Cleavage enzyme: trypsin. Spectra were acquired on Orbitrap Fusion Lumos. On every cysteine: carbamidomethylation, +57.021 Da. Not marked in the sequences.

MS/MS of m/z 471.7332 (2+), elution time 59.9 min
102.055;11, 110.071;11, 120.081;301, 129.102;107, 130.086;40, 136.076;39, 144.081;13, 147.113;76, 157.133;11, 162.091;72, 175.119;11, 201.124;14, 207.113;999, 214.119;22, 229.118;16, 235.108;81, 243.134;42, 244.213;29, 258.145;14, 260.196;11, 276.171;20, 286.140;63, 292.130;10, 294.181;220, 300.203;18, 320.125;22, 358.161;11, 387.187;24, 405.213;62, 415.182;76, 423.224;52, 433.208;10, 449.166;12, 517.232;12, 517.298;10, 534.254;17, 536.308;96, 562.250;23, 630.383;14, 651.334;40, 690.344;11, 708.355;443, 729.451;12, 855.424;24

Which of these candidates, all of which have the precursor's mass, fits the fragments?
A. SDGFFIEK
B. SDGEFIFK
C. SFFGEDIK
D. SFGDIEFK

Best fit: D

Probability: 99%
Annotation: 102.055 imm(E) | 120.081 imm(F) | 129.102 y1-H2O | 130.086 y1-NH3 | 147.113 y1 | 201.124 DI-CO internal | 207.113 a2 | 229.118 DI internal | 235.108 b2 | 243.134 IE internal | 276.171 y2-H2O | 286.140 GDI internal | 292.130 b3 | 294.181 y2 | 320.125 FGD internal | 358.161 DIE internal | 405.213 y3-H2O | 415.182 GDIE internal | 423.224 y3 | 433.208 FGDI internal | 536.308 y4 | 651.334 y5 | 690.344 y6-H2O | 708.355 y6 | 855.424 y7